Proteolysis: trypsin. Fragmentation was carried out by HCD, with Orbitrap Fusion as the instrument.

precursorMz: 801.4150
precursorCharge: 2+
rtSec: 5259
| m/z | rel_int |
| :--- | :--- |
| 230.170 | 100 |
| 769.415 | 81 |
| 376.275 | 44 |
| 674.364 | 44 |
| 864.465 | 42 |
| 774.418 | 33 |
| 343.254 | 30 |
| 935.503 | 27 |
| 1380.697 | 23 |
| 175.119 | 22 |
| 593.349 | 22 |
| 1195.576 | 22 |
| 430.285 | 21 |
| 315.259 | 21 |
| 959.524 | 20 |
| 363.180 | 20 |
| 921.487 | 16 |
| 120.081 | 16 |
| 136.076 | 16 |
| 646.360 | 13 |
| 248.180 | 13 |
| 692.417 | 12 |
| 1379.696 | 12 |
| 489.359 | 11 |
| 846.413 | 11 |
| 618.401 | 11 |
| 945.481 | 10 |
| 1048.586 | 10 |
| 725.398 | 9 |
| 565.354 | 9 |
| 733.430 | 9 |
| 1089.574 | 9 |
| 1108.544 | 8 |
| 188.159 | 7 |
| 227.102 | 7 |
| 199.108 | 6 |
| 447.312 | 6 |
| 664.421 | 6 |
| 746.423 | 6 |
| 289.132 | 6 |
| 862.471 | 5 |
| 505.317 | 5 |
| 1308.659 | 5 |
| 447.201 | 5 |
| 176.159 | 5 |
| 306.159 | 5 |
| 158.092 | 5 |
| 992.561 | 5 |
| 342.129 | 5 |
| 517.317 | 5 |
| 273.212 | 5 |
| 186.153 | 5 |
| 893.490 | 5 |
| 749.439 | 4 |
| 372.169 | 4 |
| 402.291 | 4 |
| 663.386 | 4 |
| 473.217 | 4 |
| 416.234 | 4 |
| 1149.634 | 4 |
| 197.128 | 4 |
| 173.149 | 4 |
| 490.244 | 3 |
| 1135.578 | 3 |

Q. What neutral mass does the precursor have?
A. 1600.815 Da, calculated as (m/z − 1.00728) × 2.

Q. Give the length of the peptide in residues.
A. The peptide has 12 residues.

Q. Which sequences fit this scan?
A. [TMT6plex]-LSYVGDAITM[Oxidation]MR - 98%

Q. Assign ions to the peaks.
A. 230.170 -> intact tag | 769.415 -> p-CH4SO++ | 674.364 -> y6-CH4SO | 864.465 -> b6 | 343.254 -> b1 | 935.503 -> b7 | 175.119 -> y1 | 593.349 -> b3 | 1195.576 -> y11-CH4SO | 430.285 -> b2 | 315.259 -> a1 | 136.076 -> imm. Y | 692.417 -> b4 | 846.413 -> y8-CH4SO | 945.481 -> y9-CH4SO | 1048.586 -> b8 | 565.354 -> a3 | 1108.544 -> y10-CH4SO | 664.421 -> a4 | 289.132 -> y2-NH3 | 306.159 -> y2 | 158.092 -> y1-NH3 | 749.439 -> b5 | 402.291 -> a2 | 1149.634 -> b9 | 490.244 -> y4-CH4SO

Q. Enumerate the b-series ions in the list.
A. b1, b2, b3, b4, b5, b6, b7, b8 and b9.

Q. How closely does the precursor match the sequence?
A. -0.1 ppm, based on a calculated m/z of 801.4151.

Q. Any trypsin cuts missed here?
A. The peptide contains none.